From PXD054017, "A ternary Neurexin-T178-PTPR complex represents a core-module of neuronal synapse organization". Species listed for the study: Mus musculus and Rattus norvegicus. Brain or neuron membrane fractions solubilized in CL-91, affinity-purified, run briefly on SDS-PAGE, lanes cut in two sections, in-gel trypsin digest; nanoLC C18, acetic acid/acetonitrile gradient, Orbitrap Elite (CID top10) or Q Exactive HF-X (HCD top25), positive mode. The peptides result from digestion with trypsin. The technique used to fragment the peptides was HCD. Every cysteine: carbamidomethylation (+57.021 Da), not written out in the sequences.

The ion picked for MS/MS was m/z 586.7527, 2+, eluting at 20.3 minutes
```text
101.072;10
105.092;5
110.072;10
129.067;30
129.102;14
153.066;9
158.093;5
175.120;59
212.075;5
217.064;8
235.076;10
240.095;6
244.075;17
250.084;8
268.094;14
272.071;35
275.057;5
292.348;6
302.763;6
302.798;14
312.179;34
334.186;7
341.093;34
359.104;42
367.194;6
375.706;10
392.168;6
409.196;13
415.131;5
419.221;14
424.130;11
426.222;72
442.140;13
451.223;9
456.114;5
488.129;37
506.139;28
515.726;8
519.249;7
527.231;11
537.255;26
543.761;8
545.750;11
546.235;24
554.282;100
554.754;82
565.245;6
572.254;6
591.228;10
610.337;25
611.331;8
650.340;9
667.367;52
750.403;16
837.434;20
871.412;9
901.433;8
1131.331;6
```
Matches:
1. [-17.0265]-QCSM[+15.9949]IQNHR, 0.99
Modified residues: cyclisation to pyroglutamate on the N-terminus and oxidation on M4
Elemental formula: C45H73N17O16S2
Precursor error: +3.9 ppm
Matched intensity: 72%
Backbone bonds with an ion: 7 of 8
Ions assigned: 101.072: immonium Q | 110.072: immonium H | 158.093: y1-NH3 | 175.120: y1 | 217.064: int SM[+15.9949]-H2O | 235.076: int SM[+15.9949] | 244.075: a2 | 272.071: b2 | 312.179: y2 | 334.186: y5 2+ | 341.093: b3-H2O | 359.104: b3 | 409.196: y3-NH3 | 419.221: y7-CH4SO 2+ | 426.222: y3 | 442.140: b4-CH4SO | 451.223: y7 2+ | 488.129: b4-H2O | 506.139: b4 | 537.255: y4-NH3 | 554.282: y4 | 554.754: parent-CH4SO 2+ | 650.340: y5-NH3 | 667.367: y5 | 750.403: y6-CH4SO | 837.434: y7-CH4SO | 901.433: y7